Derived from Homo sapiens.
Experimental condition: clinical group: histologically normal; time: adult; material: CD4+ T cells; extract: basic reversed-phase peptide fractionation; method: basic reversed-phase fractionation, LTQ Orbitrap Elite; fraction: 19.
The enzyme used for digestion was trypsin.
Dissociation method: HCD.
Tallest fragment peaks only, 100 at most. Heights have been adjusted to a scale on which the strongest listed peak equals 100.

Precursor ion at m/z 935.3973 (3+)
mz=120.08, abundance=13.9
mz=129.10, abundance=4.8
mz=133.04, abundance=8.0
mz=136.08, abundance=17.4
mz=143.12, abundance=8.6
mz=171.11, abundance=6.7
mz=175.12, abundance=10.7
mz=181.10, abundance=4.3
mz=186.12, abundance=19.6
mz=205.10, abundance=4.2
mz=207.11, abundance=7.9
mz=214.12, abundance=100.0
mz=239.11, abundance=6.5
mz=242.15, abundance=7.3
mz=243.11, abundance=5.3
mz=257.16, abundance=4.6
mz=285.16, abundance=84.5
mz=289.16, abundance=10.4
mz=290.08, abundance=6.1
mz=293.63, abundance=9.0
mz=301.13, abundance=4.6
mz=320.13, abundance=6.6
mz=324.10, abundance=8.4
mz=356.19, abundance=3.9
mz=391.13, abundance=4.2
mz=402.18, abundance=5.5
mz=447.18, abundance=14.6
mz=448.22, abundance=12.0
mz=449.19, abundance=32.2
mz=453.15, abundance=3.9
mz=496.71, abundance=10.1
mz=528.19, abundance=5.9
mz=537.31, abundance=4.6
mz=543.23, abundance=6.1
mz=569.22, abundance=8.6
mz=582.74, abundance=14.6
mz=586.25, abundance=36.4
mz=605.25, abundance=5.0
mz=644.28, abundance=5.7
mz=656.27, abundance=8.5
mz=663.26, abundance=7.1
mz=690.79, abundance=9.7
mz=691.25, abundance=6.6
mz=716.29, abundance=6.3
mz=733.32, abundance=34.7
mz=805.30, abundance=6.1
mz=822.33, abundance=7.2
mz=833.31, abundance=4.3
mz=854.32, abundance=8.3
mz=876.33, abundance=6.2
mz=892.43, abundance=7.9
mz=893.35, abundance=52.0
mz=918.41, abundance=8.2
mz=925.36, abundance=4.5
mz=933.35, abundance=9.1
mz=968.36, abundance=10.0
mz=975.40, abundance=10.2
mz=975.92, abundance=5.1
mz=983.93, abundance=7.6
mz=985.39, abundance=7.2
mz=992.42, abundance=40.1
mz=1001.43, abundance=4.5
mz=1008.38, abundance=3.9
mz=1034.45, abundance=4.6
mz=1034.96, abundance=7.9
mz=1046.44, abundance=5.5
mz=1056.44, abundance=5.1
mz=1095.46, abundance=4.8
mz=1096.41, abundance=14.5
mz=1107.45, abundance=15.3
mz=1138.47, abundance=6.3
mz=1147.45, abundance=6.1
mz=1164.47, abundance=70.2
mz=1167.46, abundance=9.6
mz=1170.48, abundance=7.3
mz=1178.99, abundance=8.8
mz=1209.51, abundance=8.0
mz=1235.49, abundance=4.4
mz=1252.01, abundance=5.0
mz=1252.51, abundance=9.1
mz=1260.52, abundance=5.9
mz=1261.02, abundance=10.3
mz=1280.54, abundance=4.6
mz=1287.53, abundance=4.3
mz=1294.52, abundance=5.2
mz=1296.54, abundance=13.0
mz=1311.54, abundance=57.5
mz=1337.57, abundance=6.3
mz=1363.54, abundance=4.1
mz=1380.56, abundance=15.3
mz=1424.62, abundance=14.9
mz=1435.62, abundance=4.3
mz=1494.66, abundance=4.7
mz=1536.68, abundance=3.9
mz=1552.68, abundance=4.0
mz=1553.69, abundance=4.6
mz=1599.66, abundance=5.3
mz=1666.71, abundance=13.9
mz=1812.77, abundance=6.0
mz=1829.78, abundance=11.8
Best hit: [+43.0058]-GLAYC[+57.0215]ETHYNQLFGDVC[+57.0215]FHC[+57.0215]NR
Chance of being right: 99%
Modified residues: carbamylation on the N-terminus, carbamidomethylation on C5, carbamidomethylation on C17 and carbamidomethylation on C20 | Elemental formula: C120H170N36O37S3 | Precursor mass error: +0.4 ppm | Cleavages seen: 19 of 21 | Protein match: LIM and senescent cell antigen-like-containing domain protein 1 (LIMS1, P48059) | Organism: Homo sapiens
Annotation:
- 175.12: y1
- 289.16: y2
- 449.19: y3
- 586.25: y4
- 293.63: y4²⁺
- 733.32: y5
- 893.35: y6
- 447.18: y6²⁺
- 992.42: y7
- 496.71: y7²⁺
- 1107.45: y8
- 1164.47: y9
- 582.74: y9²⁺
- 1311.54: y10
- 656.27: y10²⁺
- 1424.62: y11
- 1552.68: y12
- 1666.71: y13
- 1829.78: y14
- 983.93: y15²⁺
- 1034.45: y16²⁺
- 1178.99: y18²⁺
- 1260.52: y19²⁺
- 214.12: b2
- 285.16: b3
- 448.22: b4
- 975.40: b8
- 1138.47: b9
- 1252.51: b10
- 1380.56: b11
- 690.79: b11²⁺
- 1812.77: b15
- 569.22: y4-NH3
- 716.29: y5-NH3
- 876.33: y6-NH3
- 1147.45: y9-NH3
- 1170.48: y18-NH3²⁺
- 1252.01: y19-NH3²⁺
- 1287.53: y20-NH3²⁺
- 1235.49: b10-NH3
- 1363.54: b11-NH3
- 186.12: a2
- 257.16: a3
- 205.10: internal-FG
- 239.11: internal-TH
- 242.15: internal-QL
- 243.11: internal-NQ
- 290.08: internal-C[+57.0215]E
- 301.13: internal-HY
- 320.13: internal-FGD
- 324.10: internal-YC[+57.0215]
- 356.19: internal-NQL
- 391.13: internal-C[+57.0215]ET
- 402.18: internal-THY
- 453.15: internal-YC[+57.0215]E
- 528.19: internal-C[+57.0215]ETH
- 543.23: internal-HYNQ
- 120.08: immonium F
- 133.04: immonium C(cam)
- 136.08: immonium Y
- 1034.96: y16²⁺ 13C
- 1261.02: y19²⁺ 13C
- 1553.69: y12 13C